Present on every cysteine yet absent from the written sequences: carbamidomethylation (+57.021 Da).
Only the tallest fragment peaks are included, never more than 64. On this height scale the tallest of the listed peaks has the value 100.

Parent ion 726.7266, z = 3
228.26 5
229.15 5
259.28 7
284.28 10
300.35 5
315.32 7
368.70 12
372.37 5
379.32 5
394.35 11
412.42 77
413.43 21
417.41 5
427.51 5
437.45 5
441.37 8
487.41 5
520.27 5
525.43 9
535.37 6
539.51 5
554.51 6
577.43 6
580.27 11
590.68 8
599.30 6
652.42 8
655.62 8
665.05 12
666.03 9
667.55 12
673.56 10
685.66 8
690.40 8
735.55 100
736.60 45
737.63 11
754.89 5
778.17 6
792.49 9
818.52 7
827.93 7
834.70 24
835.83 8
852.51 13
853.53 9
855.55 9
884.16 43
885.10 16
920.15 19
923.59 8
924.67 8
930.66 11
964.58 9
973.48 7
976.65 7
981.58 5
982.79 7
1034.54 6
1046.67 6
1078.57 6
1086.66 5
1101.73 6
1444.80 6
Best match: SKQGIEATEEAAEVPLLPPAK (fairly high, 90%)
Modified residues: none
Chemical formula: C96H160N24O33
Precursor mass error: +0.0 ppm
Share of listed intensity explained: 49%
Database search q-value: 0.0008
Order not shown by the fragments: S1-A11, A12-E13, P15-L16, P19-K21
Labelled peaks: 315.32 (y3), 412.42 (y4), 525.43 (y5), 735.55 (y7), 368.70 (y7^2+), 834.70 (y8), 1034.54 (y10), 884.16 (b17^2+), 394.35 (y4-H2O), 818.52 (b16-H2O^2+), 923.59 (b18-H2O^2+), 413.43 (y4 isotope), 736.60 (y7 isotope), 835.83 (y8 isotope)

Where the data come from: In terms of species, the sample is from Gallus gallus. enzyme=trypsin. The experiment used LTQ Orbitrap Velos as its mass spectrometer. Expect fragment mass errors of up to 0.5 m/z.